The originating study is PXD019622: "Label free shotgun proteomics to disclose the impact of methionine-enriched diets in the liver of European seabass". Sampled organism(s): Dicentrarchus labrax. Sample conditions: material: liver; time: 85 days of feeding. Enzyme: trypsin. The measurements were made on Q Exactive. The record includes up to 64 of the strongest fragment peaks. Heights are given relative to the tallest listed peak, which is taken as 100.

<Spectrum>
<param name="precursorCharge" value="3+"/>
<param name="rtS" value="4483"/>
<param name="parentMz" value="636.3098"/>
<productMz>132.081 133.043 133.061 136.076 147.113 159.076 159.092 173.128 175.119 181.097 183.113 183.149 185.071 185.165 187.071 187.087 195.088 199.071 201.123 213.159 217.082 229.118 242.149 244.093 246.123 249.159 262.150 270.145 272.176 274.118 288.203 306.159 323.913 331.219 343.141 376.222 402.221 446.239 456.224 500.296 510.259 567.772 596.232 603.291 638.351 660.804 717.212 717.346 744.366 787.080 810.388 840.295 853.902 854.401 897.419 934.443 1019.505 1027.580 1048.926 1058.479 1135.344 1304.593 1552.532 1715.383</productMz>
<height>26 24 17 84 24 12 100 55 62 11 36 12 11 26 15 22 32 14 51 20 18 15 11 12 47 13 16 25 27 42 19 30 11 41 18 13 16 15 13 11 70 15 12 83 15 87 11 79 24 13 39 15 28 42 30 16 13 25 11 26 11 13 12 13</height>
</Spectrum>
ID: LSSWIDADSEIETERR (confidence 0.99)
Molecular formula: C80H127N23O31 | Calculated mass: 1905.9068 Da | Mass error: +0.4 ppm | Intensity explained: 59% | Backbone bonds with an ion: 11 of 15 | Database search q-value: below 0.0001 | Source protein: Protein arginine N-methyltransferase 5 (prmt5, A0A8P4FVG2) | Protein positions: 115-130 | Taxon: Dicentrarchus labrax
Peaks accounted for: 175.119 y(1); 331.219 y(2); 402.221 y(6)^2; 1019.505 y(8); 510.259 y(8)^2; 567.772 y(9)^2; 603.291 y(10)^2; 660.804 y(11)^2; 717.346 y(12)^2; 810.388 y(13)^2; 853.902 y(14)^2; 897.419 y(15)^2; 201.123 b(2); 183.113 b(2)-18; 270.145 b(3)-18; 456.224 b(4)-18; 173.128 a(2); 159.076 internal DA-28; 187.071 internal DA; 199.071 internal SE-18; 217.082 internal SE; 229.118 internal ID; 246.123 internal SW-28; 274.118 internal SW; 159.092 immonium W; 854.401 y(14)^2 13C